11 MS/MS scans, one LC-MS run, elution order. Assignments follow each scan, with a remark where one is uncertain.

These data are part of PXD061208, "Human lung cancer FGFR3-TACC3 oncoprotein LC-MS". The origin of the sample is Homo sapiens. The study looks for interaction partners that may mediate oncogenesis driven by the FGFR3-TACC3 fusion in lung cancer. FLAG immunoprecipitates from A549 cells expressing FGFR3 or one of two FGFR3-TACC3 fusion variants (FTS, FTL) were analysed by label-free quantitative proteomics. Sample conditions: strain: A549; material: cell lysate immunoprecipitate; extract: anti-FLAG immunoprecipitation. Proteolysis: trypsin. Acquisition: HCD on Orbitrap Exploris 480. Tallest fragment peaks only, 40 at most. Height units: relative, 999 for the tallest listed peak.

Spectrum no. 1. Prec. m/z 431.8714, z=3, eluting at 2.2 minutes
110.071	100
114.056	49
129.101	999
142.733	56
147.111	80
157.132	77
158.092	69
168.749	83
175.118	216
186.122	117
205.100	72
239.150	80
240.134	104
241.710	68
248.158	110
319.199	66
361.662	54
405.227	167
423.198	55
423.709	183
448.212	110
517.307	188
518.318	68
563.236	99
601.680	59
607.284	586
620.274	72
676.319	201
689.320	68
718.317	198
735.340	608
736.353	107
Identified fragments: no ion series assigned
Best hit: no reliable match

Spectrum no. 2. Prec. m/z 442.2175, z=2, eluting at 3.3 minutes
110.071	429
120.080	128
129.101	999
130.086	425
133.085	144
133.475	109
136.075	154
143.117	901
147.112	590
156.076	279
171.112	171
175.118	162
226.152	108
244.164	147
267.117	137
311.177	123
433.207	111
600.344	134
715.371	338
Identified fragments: no ion series assigned
Best hit: unassigned

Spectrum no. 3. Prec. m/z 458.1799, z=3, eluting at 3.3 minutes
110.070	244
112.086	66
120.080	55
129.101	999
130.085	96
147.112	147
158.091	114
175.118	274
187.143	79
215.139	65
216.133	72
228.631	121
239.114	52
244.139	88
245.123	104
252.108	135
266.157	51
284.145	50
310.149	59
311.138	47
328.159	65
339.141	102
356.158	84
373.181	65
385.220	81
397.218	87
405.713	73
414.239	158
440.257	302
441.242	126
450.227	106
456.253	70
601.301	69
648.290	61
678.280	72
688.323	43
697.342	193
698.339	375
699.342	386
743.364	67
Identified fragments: no ion series assigned
Best hit: unknown

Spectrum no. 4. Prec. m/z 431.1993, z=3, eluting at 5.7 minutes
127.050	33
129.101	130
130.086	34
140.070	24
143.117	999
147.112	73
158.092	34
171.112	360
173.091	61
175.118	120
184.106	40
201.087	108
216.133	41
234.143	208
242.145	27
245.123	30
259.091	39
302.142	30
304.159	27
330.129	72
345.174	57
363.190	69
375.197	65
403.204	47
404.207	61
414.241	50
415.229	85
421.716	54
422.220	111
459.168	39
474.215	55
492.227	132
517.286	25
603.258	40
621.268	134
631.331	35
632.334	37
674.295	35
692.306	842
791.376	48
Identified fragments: no ion series assigned
Best hit: no peptide assigned

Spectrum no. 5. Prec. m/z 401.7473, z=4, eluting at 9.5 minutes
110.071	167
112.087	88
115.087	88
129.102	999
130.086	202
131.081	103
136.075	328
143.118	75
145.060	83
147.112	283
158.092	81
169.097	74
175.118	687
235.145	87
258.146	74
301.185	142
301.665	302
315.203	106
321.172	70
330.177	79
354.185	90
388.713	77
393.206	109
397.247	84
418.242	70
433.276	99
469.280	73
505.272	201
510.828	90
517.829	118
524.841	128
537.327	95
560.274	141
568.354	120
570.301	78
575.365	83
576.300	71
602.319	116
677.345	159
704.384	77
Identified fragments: no ion series assigned
Best hit: unassigned

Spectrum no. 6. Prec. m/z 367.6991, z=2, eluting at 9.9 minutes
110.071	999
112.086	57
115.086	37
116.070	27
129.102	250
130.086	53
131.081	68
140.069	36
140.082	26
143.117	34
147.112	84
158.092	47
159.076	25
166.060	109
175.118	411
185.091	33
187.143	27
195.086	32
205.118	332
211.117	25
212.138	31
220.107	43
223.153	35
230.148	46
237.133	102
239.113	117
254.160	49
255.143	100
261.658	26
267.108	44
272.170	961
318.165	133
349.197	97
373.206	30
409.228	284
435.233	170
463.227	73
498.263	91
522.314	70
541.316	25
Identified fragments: no ion series assigned
Best hit: unidentified

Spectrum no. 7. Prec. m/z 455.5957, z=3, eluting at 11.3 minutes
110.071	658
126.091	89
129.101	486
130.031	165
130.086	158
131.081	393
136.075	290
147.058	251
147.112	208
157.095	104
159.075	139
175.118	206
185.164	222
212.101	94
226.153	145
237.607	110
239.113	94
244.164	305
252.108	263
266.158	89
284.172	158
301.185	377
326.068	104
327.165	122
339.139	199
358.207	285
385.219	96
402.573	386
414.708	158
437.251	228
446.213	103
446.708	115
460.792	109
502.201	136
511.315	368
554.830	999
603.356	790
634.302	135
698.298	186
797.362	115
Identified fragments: no ion series assigned
Best hit: no peptide assigned

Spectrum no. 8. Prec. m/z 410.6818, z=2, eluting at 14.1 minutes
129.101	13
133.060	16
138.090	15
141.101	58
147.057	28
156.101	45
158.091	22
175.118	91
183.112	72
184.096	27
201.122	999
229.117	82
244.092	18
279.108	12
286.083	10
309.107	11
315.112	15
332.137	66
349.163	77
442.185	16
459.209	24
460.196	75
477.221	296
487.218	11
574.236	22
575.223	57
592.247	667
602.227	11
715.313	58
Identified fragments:
158.09 → y1-NH3
175.12 → y1
460.20 → y4-NH3
477.22 → y4
575.22 → b5
Best hit: DEVGC[+71.0371]AR [0.50]

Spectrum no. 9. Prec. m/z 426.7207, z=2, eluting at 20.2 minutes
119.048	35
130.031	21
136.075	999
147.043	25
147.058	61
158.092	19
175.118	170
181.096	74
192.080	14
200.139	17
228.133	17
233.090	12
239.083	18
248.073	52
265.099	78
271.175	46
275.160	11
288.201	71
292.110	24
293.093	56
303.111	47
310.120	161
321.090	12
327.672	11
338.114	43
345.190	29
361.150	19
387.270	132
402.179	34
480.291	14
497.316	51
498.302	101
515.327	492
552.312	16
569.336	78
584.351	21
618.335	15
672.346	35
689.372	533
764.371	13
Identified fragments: no ion series assigned
Best hit: no peptide assigned

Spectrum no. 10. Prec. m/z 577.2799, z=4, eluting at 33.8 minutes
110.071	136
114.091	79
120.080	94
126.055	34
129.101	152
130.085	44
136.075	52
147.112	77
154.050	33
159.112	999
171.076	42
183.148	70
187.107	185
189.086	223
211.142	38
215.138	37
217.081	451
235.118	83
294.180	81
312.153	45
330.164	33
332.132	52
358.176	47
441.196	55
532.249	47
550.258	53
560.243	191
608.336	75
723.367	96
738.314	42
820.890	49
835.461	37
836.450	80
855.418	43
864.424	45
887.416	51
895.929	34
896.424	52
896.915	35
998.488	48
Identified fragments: no ion series assigned
Best hit: unidentified

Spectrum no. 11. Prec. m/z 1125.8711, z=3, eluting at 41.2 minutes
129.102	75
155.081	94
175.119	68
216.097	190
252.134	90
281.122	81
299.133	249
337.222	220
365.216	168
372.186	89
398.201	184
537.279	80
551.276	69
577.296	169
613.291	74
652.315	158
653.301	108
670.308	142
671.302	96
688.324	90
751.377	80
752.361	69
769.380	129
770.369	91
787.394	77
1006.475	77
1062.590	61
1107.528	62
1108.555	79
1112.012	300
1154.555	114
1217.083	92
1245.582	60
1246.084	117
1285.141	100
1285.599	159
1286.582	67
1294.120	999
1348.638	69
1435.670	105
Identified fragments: no ion series assigned
Best hit: unknown